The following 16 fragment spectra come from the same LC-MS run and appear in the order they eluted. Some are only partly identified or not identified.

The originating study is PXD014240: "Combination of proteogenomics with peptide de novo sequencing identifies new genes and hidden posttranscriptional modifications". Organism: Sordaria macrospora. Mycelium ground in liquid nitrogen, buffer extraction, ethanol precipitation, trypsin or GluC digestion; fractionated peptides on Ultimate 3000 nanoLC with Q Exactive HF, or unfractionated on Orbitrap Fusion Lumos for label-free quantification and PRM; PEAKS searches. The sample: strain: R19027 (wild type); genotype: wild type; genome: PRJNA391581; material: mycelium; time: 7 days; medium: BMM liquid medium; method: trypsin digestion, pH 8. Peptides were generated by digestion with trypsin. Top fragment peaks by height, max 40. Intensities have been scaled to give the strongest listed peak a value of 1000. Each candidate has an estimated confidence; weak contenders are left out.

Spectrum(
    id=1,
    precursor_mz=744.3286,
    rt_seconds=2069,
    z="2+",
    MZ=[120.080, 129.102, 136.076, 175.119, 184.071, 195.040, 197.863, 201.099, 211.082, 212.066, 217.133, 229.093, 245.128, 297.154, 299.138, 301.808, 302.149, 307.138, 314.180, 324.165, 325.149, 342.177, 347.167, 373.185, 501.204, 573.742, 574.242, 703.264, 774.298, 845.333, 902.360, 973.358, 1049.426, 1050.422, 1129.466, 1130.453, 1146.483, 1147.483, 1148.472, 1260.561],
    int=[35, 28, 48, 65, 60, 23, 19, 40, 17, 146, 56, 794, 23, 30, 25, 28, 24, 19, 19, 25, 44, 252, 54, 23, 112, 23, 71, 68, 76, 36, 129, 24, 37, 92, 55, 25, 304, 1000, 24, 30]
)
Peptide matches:
  NNIPFGAASDGD[-18.0106]GDR, 0.80
Precursor neutral mass: 1486.643 Da
Peak assignments: 175.119 y1+, 347.167 y3+, 501.204 y5+, 703.264 y7+, 774.298 y8+, 845.333 y9+, 902.360 y10+, 1049.426 y11+, 1146.483 y12+, 573.742 y12++, 229.093 b2+, 342.177 b3+, 211.082 b2-H2O+, 212.066 b2-NH3+, 324.165 b3-H2O+, 325.149 b3-NH3+, 201.099 a2+, 314.180 a3+, 217.133 int(PF-CO), 245.128 int(PF), 302.149 int(PFG), 373.185 int(PFGA), 120.080 F immonium

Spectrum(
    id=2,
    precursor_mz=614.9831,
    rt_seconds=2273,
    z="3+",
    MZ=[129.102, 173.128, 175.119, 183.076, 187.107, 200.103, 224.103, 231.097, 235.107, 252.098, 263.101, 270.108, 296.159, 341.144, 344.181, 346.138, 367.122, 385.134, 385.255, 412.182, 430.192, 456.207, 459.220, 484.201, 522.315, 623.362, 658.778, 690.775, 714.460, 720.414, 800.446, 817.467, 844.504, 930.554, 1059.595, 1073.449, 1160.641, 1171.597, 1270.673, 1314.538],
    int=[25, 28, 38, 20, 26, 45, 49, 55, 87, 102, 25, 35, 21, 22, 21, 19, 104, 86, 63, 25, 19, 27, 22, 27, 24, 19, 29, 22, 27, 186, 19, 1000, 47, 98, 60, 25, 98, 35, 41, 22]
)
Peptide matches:
  N[-17.0265]ATDVAQTELPPTHPIR, 0.70
Precursor neutral mass: 1841.927 Da
Peak assignments: 175.119 y1+, 385.255 y3+, 522.315 y4+, 623.362 y5+, 720.414 y6+, 817.467 y7+, 930.554 y8+, 1059.595 y9+, 1160.641 y10+, 270.108 b3+, 385.134 b4+, 484.201 b5+, 800.446 y7-NH3+, 252.098 b3-H2O+, 367.122 b4-H2O+, 456.207 a5+, 200.103 int(AQ), 231.097 int(TE), 296.159 int(PPT), 344.181 int(TEL), 430.192 int(AQTE)

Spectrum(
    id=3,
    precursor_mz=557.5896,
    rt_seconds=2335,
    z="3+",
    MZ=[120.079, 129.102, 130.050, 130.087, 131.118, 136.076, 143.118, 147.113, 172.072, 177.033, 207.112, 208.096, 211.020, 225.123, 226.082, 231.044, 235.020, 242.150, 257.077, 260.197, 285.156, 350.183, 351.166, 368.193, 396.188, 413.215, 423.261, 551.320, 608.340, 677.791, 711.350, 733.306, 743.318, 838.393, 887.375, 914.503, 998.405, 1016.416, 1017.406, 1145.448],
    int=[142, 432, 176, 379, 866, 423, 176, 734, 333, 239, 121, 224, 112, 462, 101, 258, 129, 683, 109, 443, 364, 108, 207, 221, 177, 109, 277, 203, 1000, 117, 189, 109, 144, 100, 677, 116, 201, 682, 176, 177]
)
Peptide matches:
  LQNGLEC[+305.0682]GGAYLK, 0.90
Theoretical neutral mass: 1669.7440 Da
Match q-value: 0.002
Precursor neutral mass: 1669.747 Da
Peak assignments: 147.113 y1+, 260.197 y2+, 423.261 y3+, 551.320 y5+, 608.340 y6+, 1016.416 y7+, 242.150 b2+, 413.215 b4+, 129.102 y1-H2O+, 130.087 y1-NH3+, 225.123 b2-NH3+, 396.188 b4-NH3+, 172.072 int(NG), 285.156 int(NGL), 136.076 Y immonium

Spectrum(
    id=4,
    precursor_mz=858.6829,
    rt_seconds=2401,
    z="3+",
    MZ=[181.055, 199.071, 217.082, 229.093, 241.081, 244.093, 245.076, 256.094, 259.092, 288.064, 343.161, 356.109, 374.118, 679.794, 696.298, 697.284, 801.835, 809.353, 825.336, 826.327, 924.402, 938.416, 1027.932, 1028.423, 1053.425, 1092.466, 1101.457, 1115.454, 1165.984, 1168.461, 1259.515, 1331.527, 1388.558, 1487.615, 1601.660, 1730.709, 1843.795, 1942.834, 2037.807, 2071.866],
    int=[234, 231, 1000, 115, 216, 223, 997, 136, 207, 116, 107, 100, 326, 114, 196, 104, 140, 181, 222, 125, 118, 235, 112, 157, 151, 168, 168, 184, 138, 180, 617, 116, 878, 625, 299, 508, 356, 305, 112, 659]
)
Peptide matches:
  DEEENNLNEVGYDDIGGC[+305.0682]RK, 0.85
Theoretical neutral mass: 2573.0282 Da
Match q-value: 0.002
Precursor neutral mass: 2573.027 Da
Peak assignments: 825.336 y5+, 938.416 y6+, 1053.425 y7+, 1168.461 y8+, 1331.527 y9+, 1388.558 y10+, 1487.615 y11+, 1730.709 y13+, 1843.795 y14+, 2071.866 y16+, 245.076 b2+, 374.118 b3+, 1027.932 y16-NH3++, 1092.466 y17-NH3++, 356.109 b3-H2O+, 826.327 b7-H2O+, 217.082 a2+, 229.093 int(NN), 241.081 int(EE-H2O), 244.093 int(EN), 259.092 int(EE), 343.161 int(NEV)

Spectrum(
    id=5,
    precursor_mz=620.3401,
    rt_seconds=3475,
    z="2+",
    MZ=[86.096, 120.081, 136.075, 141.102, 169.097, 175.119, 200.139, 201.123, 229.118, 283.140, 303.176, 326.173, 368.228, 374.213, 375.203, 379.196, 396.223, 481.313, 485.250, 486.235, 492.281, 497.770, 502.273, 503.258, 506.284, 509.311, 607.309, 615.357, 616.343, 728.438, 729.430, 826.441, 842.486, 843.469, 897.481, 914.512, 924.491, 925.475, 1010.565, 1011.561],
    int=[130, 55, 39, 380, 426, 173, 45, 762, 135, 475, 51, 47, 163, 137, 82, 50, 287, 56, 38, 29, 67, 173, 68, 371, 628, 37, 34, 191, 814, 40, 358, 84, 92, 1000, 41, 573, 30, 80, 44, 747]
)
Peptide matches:
  DLPANLLQ[+0.9840]AQR, 0.95
Theoretical neutral mass: 1238.6619 Da
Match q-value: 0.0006
Precursor neutral mass: 1238.666 Da
Peak assignments: 175.119 y1+, 303.176 y2+, 374.213 y3+, 503.258 y4+, 616.343 y5+, 729.430 y6+, 843.469 y7+, 914.512 y8+, 1011.561 y9+, 506.284 y9++, 229.118 b2+, 326.173 b3+, 485.250 y4-H2O+, 486.235 y4-NH3+, 826.441 y7-NH3+, 897.481 y8-NH3+, 497.770 y9-NH3++, 379.196 b4-H2O+, 607.309 b6-NH3+, 201.123 a2+, 141.102 int(PA-CO), 169.097 int(PA), 283.140 int(PAN), 396.223 int(LPAN), 509.311 int(PANLL), 86.096 L/I immonium

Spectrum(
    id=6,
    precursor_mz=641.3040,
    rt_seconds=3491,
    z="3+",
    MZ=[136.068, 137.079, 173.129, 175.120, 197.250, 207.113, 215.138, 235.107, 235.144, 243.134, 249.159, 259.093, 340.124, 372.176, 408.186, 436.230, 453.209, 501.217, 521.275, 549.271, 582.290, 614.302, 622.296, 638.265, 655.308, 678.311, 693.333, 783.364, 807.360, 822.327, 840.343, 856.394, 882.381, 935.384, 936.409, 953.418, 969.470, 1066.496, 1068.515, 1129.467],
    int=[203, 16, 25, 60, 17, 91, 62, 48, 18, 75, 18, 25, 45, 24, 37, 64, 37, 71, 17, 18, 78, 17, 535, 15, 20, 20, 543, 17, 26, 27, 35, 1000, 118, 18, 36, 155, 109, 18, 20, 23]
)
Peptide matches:
  IEEELGD[-18.0106]NAIYAGENFR, 0.85
Theoretical neutral mass: 1920.8854 Da
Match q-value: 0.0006
Precursor neutral mass: 1920.890 Da
Peak assignments: 175.120 y1+, 436.230 y3+, 622.296 y5+, 693.333 y6+, 856.394 y7+, 969.470 y8+, 243.134 b2+, 372.176 b3+, 501.217 b4+, 614.302 b5+, 882.381 b8+, 953.418 b9+, 1066.496 b10+, 215.138 a2+, 207.113 int(YA-CO), 235.107 int(YA), 259.093 int(EE), 340.124 int(GD[-18.0106]NA)

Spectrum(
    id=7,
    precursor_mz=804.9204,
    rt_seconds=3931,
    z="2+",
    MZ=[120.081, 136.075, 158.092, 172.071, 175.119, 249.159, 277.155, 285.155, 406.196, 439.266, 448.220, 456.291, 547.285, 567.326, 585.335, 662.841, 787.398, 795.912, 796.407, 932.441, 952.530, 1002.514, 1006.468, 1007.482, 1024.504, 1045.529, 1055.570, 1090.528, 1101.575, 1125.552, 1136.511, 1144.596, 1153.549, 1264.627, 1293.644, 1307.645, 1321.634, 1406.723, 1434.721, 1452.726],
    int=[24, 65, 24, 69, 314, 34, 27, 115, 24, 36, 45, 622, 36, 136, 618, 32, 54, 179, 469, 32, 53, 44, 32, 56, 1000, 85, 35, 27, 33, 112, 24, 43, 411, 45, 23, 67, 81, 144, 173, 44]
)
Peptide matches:
  NGIYVIQVDEPALR with a sodium ion in place of a proton (+21.982 Da) (unlocalised), 0.90
Precursor neutral mass: 1607.826 Da
Peak assignments: 175.119 y1+, 456.291 y4+, 585.335 y5+, 662.841 y11++, 172.071 b2+, 285.155 b3+, 448.220 b4+, 547.285 b5+, 1024.504 b9+, 1153.549 b10+, 1321.634 b12+, 1434.721 b13+, 158.092 y1-NH3+, 439.266 y4-NH3+, 567.326 y5-H2O+, 932.441 y8-NH3+, 1045.529 y9-NH3+, 1144.596 y10-NH3+, 1007.482 b9-NH3+, 1125.552 a10+, 1293.644 a12+, 1406.723 a13+, 795.912 precursor-H2O++, 796.407 precursor-NH3++, 249.159 int(IY-CO), 277.155 int(IY), 136.075 Y immonium

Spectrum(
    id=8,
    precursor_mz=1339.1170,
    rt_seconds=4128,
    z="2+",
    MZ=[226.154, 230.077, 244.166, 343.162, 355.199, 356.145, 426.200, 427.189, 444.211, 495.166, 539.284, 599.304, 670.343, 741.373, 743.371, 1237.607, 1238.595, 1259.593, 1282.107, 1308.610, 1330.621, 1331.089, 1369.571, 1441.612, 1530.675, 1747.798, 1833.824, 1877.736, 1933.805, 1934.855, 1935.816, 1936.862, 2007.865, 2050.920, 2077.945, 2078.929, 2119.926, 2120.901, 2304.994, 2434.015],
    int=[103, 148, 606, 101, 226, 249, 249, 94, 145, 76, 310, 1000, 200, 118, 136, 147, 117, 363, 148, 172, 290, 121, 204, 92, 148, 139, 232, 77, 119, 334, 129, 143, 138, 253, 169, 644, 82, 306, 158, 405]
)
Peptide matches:
  DNLTLWTSSEAEAPAAAGEAAPEEPK and a sodium ion in place of a proton (+21.982 Da), position not fixed by the fragments, 0.90
Precursor neutral mass: 2676.219 Da
Peak assignments: 244.166 y2+, 599.304 y5+, 670.343 y6+, 741.373 y7+, 1237.607 y13+, 1530.675 y16+, 1833.824 y19+, 1934.855 y20+, 2120.901 y21+, 230.077 b2+, 343.162 b3+, 444.211 b4+, 743.371 b6+, 1369.571 b12+, 1936.862 b19+, 2007.865 b20+, 2078.929 b21+, 2304.994 b23+, 226.154 y2-H2O+, 355.199 y3-H2O+, 426.200 b4-H2O+, 427.189 b4-NH3+, 539.284 b5-H2O+, 1330.621 precursor-NH3++, 356.145 int(PEE)

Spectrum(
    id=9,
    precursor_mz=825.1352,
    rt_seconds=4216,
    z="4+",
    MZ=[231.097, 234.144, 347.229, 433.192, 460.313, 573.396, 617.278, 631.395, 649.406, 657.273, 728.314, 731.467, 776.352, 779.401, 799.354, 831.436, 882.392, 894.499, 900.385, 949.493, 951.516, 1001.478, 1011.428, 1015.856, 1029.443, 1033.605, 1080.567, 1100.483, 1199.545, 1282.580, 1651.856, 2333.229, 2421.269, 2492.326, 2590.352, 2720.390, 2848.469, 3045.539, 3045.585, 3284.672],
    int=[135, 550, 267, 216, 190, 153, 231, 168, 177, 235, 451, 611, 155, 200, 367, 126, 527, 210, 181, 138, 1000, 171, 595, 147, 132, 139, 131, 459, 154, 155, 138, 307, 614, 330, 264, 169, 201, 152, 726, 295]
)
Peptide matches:
  EAEGC[+57.0215]DC[+57.0215]LQGFQITHSLGGGTGAGM[+31.9898]GTLLISK, 0.40
Precursor neutral mass: 3296.512 Da
Peak assignments: 234.144 y2+, 347.229 y3+, 460.313 y4+, 573.396 y5+, 731.467 y7+, 894.499 y8+, 951.516 y9+, 1080.567 y22-H2O++

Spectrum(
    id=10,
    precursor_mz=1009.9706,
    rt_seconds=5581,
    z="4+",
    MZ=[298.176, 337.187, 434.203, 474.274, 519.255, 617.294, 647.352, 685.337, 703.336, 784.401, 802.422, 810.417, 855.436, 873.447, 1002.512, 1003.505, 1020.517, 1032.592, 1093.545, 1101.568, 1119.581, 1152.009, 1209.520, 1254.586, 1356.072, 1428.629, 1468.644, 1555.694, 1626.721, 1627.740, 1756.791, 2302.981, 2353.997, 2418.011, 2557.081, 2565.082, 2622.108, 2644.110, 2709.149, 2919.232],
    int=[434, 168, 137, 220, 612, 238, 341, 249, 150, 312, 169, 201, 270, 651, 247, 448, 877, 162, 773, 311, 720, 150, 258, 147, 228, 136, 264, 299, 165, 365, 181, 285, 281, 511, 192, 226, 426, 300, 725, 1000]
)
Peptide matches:
  VGYNPATVAFVPISGFNGDN[+0.9840]M[+15.9949]LEASTNC[+57.0215]PWYKGWEK, 0.50
  VGYNPATVAFVPISGFN[+0.9840]GDNM[+15.9949]LEASTNC[+57.0215]PWYKGWEK, 0.25
The fragments leave the site open.
Precursor neutral mass: 4035.853 Da
Peak assignments (top candidate): 519.255 y4+, 647.352 y5+, 810.417 y6+, 1093.545 y8+, 1468.644 y11+, 1555.694 y12+, 1626.721 y13+, 2302.981 y19+, 1152.009 y19++, 434.203 b4+, 703.336 b7+, 802.422 b8+, 873.447 b9+, 1020.517 b10+, 1119.581 b11+, 685.337 b7-H2O+, 784.401 b8-H2O+, 855.436 b9-H2O+, 1002.512 b10-H2O+, 1003.505 b10-NH3+, 1101.568 b11-H2O+, 298.176 int(PIS)

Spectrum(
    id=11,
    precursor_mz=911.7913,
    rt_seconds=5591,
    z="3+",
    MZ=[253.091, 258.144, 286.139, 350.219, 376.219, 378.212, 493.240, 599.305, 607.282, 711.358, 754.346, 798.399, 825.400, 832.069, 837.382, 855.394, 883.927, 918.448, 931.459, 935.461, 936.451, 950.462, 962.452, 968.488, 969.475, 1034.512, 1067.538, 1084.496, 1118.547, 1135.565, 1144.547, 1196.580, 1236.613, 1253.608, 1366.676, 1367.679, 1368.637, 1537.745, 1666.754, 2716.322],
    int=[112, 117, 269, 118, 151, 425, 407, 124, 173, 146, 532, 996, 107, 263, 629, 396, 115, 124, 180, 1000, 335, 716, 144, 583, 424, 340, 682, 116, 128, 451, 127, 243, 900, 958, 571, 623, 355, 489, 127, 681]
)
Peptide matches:
  [+27.9949]-VIHDNFTIVEGLMTTVHSYTATQK, 0.90
Theoretical neutral mass: 2732.3480 Da
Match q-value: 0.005
Precursor neutral mass: 2732.352 Da
Peak assignments: 376.219 y3+, 711.358 y6+, 798.399 y7+, 935.461 y8+, 1034.512 y9+, 1135.565 y10+, 1236.613 y11+, 1367.679 y12+, 1537.745 y14+, 378.212 b3+, 493.240 b4+, 607.282 b5+, 754.346 b6+, 855.394 b7+, 968.488 b8+, 1067.538 b9+, 1196.580 b10+, 1253.608 b11+, 1366.676 b12+, 258.144 y2-NH3+, 918.448 y8-NH3+, 1118.547 y10-NH3+, 825.400 y15-NH3++, 931.459 y17-NH3++, 837.382 b7-H2O+, 950.462 b8-H2O+, 350.219 a3+, 253.091 int(HD), 286.139 int(VEG)

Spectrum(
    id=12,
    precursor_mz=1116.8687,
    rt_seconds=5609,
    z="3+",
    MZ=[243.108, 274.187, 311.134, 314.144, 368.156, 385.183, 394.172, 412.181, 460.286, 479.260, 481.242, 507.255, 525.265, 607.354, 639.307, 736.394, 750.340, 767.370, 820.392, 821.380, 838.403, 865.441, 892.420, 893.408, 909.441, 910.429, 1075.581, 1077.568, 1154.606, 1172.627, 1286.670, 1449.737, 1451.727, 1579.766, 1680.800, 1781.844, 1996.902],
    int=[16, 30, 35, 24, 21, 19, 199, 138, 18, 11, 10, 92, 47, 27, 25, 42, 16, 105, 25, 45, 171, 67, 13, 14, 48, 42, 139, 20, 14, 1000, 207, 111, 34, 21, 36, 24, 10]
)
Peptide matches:
  [-18.0106]-EAGATLNQAAIDSQSETTEYNPPIEEFSVVR, 0.70
Precursor neutral mass: 3347.584 Da
Peak assignments: 274.187 y2+, 460.286 y4+, 607.354 y5+, 736.394 y6+, 865.441 y7+, 1075.581 y9+, 1172.627 y10+, 1286.670 y11+, 1449.737 y12+, 311.134 b4+, 412.181 b5+, 525.265 b6+, 639.307 b7+, 767.370 b8+, 838.403 b9+, 909.441 b10+, 394.172 b5-H2O+, 507.255 b6-H2O+, 750.340 b8-NH3+, 820.392 b9-H2O+, 821.380 b9-NH3+, 892.420 b10-NH3+, 243.108 int(NQ), 314.144 int(NQA), 385.183 int(NQAA)

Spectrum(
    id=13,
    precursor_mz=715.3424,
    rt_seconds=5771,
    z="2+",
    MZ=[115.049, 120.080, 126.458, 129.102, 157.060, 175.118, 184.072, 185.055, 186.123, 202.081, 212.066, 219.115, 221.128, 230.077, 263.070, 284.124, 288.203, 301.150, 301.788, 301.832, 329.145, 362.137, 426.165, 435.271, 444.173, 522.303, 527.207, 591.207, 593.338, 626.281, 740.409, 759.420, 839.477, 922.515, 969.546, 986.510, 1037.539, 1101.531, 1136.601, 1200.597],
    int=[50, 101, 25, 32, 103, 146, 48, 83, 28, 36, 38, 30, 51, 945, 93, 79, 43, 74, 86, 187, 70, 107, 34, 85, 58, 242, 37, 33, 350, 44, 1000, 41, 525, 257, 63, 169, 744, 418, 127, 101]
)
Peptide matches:
  NN[+0.9840]VDM[+15.9949]VFASFIR, 0.55
  N[+0.9840]NVDM[+15.9949]VFASFIR, 0.40
The fragments leave the site open.
Precursor neutral mass: 1428.670 Da
Peak assignments (top candidate): 175.118 y1+, 288.203 y2+, 435.271 y3+, 522.303 y4+, 593.338 y5+, 740.409 y6+, 839.477 y7+, 986.510 y8+, 1101.531 y9+, 1200.597 y10+, 230.077 b2+, 329.145 b3+, 444.173 b4+, 591.207 b5+, 922.515 y8-CH4SO+, 1037.539 y9-CH4SO+, 1136.601 y10-CH4SO+, 212.066 b2-H2O+, 426.165 b4-H2O+, 527.207 b5-CH4SO+, 626.281 b6-CH4SO+, 202.081 a2+, 301.150 a3+, 263.070 int(DM[+15.9949]), 362.137 int(VDM[+15.9949]), 120.080 F immonium

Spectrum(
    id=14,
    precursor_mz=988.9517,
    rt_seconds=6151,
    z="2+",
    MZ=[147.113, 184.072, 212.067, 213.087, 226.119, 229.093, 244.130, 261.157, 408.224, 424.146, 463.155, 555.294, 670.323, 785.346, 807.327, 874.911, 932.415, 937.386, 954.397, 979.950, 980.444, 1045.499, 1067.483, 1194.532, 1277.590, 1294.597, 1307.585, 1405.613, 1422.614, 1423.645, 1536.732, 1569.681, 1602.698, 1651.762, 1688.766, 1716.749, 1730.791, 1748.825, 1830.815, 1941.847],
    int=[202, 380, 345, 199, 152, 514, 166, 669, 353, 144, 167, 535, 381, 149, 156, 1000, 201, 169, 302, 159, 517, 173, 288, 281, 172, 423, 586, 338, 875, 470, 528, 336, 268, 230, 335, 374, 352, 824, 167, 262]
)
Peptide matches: no reliable match
Precursor neutral mass: 1975.889 Da

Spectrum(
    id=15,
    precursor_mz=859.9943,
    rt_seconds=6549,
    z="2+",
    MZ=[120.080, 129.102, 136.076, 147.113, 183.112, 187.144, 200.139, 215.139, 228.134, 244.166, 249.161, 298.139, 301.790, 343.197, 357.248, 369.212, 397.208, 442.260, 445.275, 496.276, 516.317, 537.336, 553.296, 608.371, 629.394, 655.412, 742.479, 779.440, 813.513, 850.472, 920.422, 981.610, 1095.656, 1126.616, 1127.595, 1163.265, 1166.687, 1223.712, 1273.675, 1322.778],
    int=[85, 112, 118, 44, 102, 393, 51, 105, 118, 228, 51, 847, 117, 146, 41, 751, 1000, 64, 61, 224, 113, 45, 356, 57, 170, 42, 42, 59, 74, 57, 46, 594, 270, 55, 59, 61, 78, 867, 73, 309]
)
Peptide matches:
  [+26.0157]-VGDVVGANPAAILAALNK, 0.90
Theoretical neutral mass: 1717.9727 Da
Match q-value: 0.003
Precursor neutral mass: 1717.974 Da
Peak assignments: 147.113 y1+, 445.275 y4+, 516.317 y5+, 629.394 y6+, 742.479 y7+, 813.513 y8+, 981.610 y10+, 1095.656 y11+, 1166.687 y12+, 1223.712 y13+, 1322.778 y14+, 183.112 b2+, 298.139 b3+, 397.208 b4+, 496.276 b5+, 553.296 b6+, 129.102 y1-H2O+, 369.212 a4+, 200.139 int(LN-CO), 228.134 int(LN), 537.336 int(PAAILA)

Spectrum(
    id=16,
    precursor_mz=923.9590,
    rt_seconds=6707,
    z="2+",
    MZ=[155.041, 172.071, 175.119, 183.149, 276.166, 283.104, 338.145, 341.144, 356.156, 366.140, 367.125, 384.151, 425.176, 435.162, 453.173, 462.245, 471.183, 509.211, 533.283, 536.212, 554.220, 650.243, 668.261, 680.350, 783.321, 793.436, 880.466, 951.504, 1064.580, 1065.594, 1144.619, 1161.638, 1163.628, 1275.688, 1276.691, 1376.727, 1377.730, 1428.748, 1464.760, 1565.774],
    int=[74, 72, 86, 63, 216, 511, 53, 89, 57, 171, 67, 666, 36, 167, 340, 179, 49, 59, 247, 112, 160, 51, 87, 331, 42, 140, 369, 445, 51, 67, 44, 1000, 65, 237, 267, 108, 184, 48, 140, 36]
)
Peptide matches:
  GNQ[-17.0265]TSTNPIASIFAWTR, 0.40
  GN[-17.0265]QTSTNPIASIFAWTR, 0.35
The fragments leave the site open.
Precursor neutral mass: 1845.903 Da
Peak assignments (top candidate): 175.119 y1+, 276.166 y2+, 462.245 y3+, 533.283 y4+, 680.350 y5+, 793.436 y6+, 880.466 y7+, 951.504 y8+, 1064.580 y9+, 1161.638 y10+, 1275.688 y11+, 1376.727 y12+, 172.071 b2+, 283.104 b3+, 384.151 b4+, 471.183 b5+, 783.321 b8+, 1144.619 y10-NH3+, 366.140 b4-H2O+, 367.125 b4-NH3+, 453.173 b5-H2O+, 554.220 b6-H2O+, 668.261 b7-H2O+, 356.156 a4+, 1276.691 y11+ isotope